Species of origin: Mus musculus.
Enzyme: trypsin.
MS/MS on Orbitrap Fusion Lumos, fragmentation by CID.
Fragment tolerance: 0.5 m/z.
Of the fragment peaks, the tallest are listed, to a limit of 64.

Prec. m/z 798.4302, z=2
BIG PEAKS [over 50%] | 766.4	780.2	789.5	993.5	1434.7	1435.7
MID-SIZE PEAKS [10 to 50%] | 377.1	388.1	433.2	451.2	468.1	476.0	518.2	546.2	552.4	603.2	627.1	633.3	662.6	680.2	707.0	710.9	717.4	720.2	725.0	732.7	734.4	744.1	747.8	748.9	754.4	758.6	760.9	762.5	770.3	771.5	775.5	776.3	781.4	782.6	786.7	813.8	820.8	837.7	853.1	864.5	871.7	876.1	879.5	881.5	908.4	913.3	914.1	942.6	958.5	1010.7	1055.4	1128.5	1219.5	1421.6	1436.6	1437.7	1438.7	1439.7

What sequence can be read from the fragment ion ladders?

The 2+ precursor at m/z 798.4302 corresponds to a neutral mass of 1594.846 Da.

We read the y series from the C-terminus, starting from water plus a proton (19.018):
y ion 377.1: +358.1 = a stretch that the mass alone does not identify
y ion 603.2: +226.1 = a mass that would fit E + P, or L/I + L/I
y ion 717.4: +114.2 = N
y ion 958.5: +241.1 = a mass that would fit L/I + Q
y ion 1128.5: +170.0 = a mass that would fit A + V, or G + L/I
Last y ion to MH+: 467.4 = Y with the terminal +304.21

b series, read from the N-terminus, starting from a proton (1.007):
b1 468.1: +467.1 = Y with the terminal +304.21
b ion 766.4: +298.3 = a stretch that the mass alone does not identify
b ion 879.5: +113.1 = L/I
b ion 993.5: +114.0 = N
b ion 1219.5: +226.0 = a mass that would fit E + P, or L/I + L/I
b ion 1421.6: +202.1 = a mass that would fit A + M, or C + V, or D + S, or T + T
Subtract the last b ion from the whole peptide (MH+, less water): 156.2 = R

Between the cleavages of b 766.4 and y 958.5, by the precursor mass: 128.0 = Q

These steps get as far as [TMTpro]-Y[170.0 Da]QLN[226.0 Da][202.1 Da]R, leaving the gaps open. L is written for L/I.

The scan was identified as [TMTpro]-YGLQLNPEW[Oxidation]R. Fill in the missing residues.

Gap 170.0 -> GL (170.106)
Gap 226.0 -> PE (226.095)
Gap 202.1 -> W[Oxidation] (202.074)
The peptide's calculated mass is 1594.843 Da.

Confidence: fairly high
What each peak is:
377.1 → y2
468.1 → b1
603.2 → y4
717.4 → y5
766.4 → b4
789.5 → prec-H2O^2+
879.5 → b5
958.5 → y7
993.5 → b6
1128.5 → y9
1219.5 → b8
1421.6 → b9